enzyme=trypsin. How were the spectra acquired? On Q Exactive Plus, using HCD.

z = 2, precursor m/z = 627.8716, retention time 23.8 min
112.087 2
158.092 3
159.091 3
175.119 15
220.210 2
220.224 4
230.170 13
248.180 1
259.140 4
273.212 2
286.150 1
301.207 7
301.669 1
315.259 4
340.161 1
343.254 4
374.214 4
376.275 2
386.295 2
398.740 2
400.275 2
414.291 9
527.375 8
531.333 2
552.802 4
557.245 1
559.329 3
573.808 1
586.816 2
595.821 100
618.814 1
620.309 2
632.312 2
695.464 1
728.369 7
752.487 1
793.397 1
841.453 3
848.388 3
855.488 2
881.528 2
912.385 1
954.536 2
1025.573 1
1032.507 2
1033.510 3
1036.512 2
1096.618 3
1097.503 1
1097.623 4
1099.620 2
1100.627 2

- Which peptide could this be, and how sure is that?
  [+229.1629]-AIIPAGEAQR
Confidence in the match: near certain, 99%

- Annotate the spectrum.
  imm R-NH3 = 112.087; y1-NH3+ = 158.092; y1+ = 175.119; whole tag = 230.170; a1+ = 273.212; y2-NH3+ = 286.150; b1+ = 301.207; y3+ = 374.214; a2+ = 386.295; b2+ = 414.291; b3+ = 527.375; b5+ = 695.464; y7+ = 728.369; b6+ = 752.487; y8+ = 841.453; b7+ = 881.528; y9+ = 954.536

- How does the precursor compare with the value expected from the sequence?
  Taking 627.8720 as the calculated m/z, the error equals -0.7 ppm.

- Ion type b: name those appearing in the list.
  b1, b2, b3, b5, b6 and b7.

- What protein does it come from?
  Iron-regulated protein (E8L03_17135, A0ABX6NIU8), residues 243 to 252 (shared; other genes: 1).

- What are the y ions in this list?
  y1, y3, y7, y8 and y9.